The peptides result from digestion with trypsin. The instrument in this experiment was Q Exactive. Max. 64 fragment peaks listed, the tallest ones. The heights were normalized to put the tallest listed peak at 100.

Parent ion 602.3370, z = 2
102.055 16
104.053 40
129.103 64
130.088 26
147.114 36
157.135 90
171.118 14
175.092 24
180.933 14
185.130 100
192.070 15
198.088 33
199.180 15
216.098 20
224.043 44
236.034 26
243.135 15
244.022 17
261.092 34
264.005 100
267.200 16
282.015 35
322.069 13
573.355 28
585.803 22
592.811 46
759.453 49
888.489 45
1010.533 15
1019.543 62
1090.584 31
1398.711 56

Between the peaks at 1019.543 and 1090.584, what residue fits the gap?
The difference is 71.041, which corresponds to alanine (A), residue mass 71.037.

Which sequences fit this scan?
IAMEIEELKK
Confidence in the match: confident

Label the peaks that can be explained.
102.06 [E immonium]; 104.05 [M immonium]; 129.10 [y(1)-H2O]; 130.09 [y(1)-NH3]; 147.11 [y(1)]; 157.14 [a(2)]; 185.13 [b(2)]; 243.14 [internal EI]; 261.09 [internal ME]; 759.45 [y(6)]; 888.49 [y(7)]; 1019.54 [y(8)]; 1090.58 [y(9)]

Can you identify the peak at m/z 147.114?
m/z: 147.114 | Ion: y(1) | Description: the last residue (K), charge 1+